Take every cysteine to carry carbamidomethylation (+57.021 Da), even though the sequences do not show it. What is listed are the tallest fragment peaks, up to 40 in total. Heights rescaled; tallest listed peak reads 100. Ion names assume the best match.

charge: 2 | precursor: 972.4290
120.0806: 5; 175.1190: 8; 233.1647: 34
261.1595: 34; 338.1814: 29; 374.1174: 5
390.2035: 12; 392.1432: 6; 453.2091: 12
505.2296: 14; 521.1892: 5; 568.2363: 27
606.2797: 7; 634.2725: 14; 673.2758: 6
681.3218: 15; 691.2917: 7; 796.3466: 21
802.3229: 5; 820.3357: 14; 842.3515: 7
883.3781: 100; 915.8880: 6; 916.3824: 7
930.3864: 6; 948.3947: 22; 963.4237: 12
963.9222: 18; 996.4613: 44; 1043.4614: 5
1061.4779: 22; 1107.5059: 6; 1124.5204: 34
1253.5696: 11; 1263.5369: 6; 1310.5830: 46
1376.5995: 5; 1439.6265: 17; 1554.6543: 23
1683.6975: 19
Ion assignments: 175.1190 = y1 | 338.1814 = y2 | 453.2091 = y3 | 568.2363 = y4 | 681.3218 = y5 | 796.3466 = y6 | 883.3781 = y7 | 996.4613 = y8 | 1124.5204 = y9 | 1253.5696 = y10 | 1310.5830 = y11 | 1439.6265 = y12 | 1554.6543 = y13 | 1683.6975 = y14 | 842.3515 = y14 2+ | 915.8880 = y15 2+ | 261.1595 = b2 | 390.2035 = b3 | 505.2296 = b4 | 634.2725 = b5 | 691.2917 = b6 | 820.3357 = b7 | 948.3947 = b8 | 1061.4779 = b9 | 1263.5369 = b11 | 673.2758 = b6-H2O | 802.3229 = b7-H2O | 930.3864 = b8-H2O | 1043.4614 = b9-H2O | 233.1647 = a2 | 606.2797 = a5 | 963.4237 = precursor-H2O 2+ | 963.9222 = precursor-NH3 2+ | 374.1174 = int(EDE) | 392.1432 = int(FED) | 521.1892 = int(FEDE) | 120.0806 = immonium F | 916.3824 = y15 2+ iso1
Proposed peptide: LFEDEGEQISDIDDYR
Certainty: 0.99
Chemical formula: C83H122N20O34 | Precursor error: +0.1 ppm | Share of listed intensity explained: 98% | Organism: Schizosaccharomyces pombe

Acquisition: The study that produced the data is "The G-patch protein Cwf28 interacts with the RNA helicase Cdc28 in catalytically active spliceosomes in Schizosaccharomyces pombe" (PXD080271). Sample: Schizosaccharomyces pombe. The sample: strain: h- cwf28-TAP::KanMX4; genotype: Cwf28 C-terminally TAP-tagged; material: tandem affinity purification eluate from cells; treatment: bait: Cwf28-TAP; medium: YE + 5S, 32 °C; extract: tandem affinity purification, tryptic digest. Digestion of the proteins employed trypsin. The peptide ions were fragmented by HCD; the mass spectrometer was LTQ Orbitrap Elite.